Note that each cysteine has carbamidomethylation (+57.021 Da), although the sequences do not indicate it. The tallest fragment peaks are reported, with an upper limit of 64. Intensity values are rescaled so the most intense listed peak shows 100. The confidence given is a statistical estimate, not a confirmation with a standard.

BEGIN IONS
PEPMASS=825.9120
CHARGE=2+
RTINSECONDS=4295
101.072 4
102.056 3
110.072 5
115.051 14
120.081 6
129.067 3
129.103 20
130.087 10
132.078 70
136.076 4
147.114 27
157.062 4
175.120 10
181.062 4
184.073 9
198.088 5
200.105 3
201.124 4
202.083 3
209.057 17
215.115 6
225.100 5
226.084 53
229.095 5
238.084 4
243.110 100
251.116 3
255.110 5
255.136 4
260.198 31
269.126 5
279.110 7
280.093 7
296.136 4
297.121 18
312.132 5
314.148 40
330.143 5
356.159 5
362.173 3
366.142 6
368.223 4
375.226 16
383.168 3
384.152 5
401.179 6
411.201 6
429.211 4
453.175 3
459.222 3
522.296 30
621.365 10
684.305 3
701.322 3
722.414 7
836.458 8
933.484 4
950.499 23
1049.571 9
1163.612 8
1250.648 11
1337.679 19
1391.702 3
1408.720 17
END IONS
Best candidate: NQASSNVNNTVFDIK
Estimated probability: 0.99
Modified residues: none | Mass error: +5.2 ppm | Share of listed intensity explained: 73% | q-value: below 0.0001 | From protein: Endoplasmic reticulum chaperone BIP (KAR2, A0A1D8PG96) | Residues: 102-116 | Organism: Candida albicans | Neutral mass: 1649.809 Da | Order taken from the database: N1-Q2
Marked peaks: {"imm. Q": 101.072, "imm. F": 120.081, "y1-H2O": 129.103, "y1-NH3": 130.087, "y1": 147.114, "internal-SN-H2O": 184.073, "internal-QA": 200.105, "internal-TV": 201.124, "internal-SN": 202.083, "a2": 215.115, "b2-H2O": 225.100, "b2-NH3": 226.084, "internal-NN": 229.095, "b2": 243.110, "y2": 260.198, "b3-H2O": 296.136, "b3-NH3": 297.121, "internal-NNT-H2O": 312.132, "b3": 314.148, "internal-NNT": 330.143, "internal-VFD": 362.173, "y3": 375.226, "b4-H2O": 383.168, "b4-NH3": 384.152, "b4": 401.179, "internal-VNNT": 429.211, "y4": 522.296, "y5": 621.365, "b7-NH3": 684.305, "b7": 701.322, "y6": 722.414, "y7": 836.458, "y8": 950.499, "y9": 1049.571, "y10": 1163.612, "y11": 1250.648, "y12": 1337.679, "y13-NH3": 1391.702, "y13": 1408.720}

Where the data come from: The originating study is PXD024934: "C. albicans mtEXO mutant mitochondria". The sample derives from Candida albicans. The sample: material: isolated mitochondria; extract: FASP trypsin digest. Proteins were proteolysed with trypsin. Mass spectrometer: LTQ Orbitrap Elite. Fragmentation method: HCD.